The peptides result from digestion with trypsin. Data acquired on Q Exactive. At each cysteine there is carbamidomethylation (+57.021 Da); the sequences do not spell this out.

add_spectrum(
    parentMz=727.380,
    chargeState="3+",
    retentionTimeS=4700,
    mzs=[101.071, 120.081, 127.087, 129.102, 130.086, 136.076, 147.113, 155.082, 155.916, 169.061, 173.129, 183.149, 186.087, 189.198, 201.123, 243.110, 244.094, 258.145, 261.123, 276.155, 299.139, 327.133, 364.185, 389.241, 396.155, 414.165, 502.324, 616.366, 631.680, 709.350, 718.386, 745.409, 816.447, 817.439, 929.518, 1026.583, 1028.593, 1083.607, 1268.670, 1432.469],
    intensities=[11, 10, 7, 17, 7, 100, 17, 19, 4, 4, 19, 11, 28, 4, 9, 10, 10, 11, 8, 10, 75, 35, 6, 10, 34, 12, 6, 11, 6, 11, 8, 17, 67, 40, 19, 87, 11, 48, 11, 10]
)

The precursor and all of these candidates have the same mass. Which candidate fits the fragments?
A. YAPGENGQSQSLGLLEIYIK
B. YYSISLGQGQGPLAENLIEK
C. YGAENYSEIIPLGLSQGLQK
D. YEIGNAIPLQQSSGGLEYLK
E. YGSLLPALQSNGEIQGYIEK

It is B, YYSISLGQGQGPLAENLIEK.

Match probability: 99%
Peak identities:
mz,ion
147.113,y1
276.155,y2
389.241,y3
502.324,y4
616.366,y5
745.409,y6
816.447,y7
1026.583,y9
1083.607,y10
1268.670,y12
327.133,b2
414.165,b3
129.102,y1-H2O
130.086,y1-NH3
258.145,y2-H2O
718.386,y14-H2O 2+
396.155,b3-H2O
709.350,b6-H2O
299.139,a2
127.087,int(GP-CO)
155.082,int(GP)
173.129,int(SI-CO)
186.087,int(GQ)
201.123,int(SI)
243.110,int(GQG)
244.094,int(EN)
364.185,int(YSI)
101.071,imm(Q)
136.076,imm(Y)